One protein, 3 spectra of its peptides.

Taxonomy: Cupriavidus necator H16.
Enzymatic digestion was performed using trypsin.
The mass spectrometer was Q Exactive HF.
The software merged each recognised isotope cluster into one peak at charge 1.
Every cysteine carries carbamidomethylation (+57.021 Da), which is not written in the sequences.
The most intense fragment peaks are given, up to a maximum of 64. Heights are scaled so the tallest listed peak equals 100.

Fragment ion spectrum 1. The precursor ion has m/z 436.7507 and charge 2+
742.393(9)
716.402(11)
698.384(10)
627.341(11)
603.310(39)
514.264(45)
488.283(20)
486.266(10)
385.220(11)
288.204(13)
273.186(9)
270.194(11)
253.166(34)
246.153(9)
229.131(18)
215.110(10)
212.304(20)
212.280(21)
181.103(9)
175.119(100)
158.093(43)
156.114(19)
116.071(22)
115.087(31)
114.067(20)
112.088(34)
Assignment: LRDEIAR (0.99)
Explained peaks: immonium R-NH3 (112.088); y1-NH3 (158.093); y1 (175.119); y2-NH3 (229.131); y2 (246.153); b2-NH3 (253.166); b2 (270.194); b3 (385.220); a4 (486.266); y4 (488.283); b4 (514.264); y5 (603.310); b5 (627.341); b6 (698.384)

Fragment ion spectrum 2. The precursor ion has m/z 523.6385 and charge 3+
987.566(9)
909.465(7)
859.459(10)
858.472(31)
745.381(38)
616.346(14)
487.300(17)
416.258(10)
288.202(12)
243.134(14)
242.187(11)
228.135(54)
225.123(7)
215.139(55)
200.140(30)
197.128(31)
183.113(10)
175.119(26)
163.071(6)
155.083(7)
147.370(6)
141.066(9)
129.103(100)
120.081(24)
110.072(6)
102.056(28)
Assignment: ELLNIKIEEAQLR (0.99)
Explained peaks: a1 (102.056); y1 (175.119); int(LN-CO) (200.140); a2 (215.139); b2-H2O (225.123); int(LN) (228.135); int(IK) (242.187); b2 (243.134); y2 (288.202); y3 (416.258); y4 (487.300); y5 (616.346); y6 (745.381); y7 (858.472)

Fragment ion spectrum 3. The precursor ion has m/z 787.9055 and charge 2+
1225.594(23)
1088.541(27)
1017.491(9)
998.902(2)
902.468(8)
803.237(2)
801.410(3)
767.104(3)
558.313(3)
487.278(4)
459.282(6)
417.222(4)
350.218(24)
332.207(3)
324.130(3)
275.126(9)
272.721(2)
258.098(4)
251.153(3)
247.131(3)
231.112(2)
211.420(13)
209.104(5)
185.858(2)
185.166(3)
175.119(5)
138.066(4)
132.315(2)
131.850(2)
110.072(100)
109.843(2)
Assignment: VLHHADTLAAENQR (0.99)
Explained peaks: immonium H (110.072); y1 (175.119); a2 (185.166); int(HA) (209.104); int(HH-CO) (247.131); int(HH) (275.126); int(HAD) (324.130); b3-H2O (332.207); b3 (350.218); y3 (417.222); a4 (459.282); b4 (487.278); b5 (558.313); y7 (801.410); y8 (902.468); y9 (1017.491); y10 (1088.541); y11 (1225.594)

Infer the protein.
ATPase (H16_A2973, Q0K7H2).

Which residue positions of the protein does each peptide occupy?
VLHHADTLAAENQR (15-28), LRDEIAR (29-35), ELLNIKIEEAQLR (55-67).

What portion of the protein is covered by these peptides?
32% of the protein: 34 of 106 residues.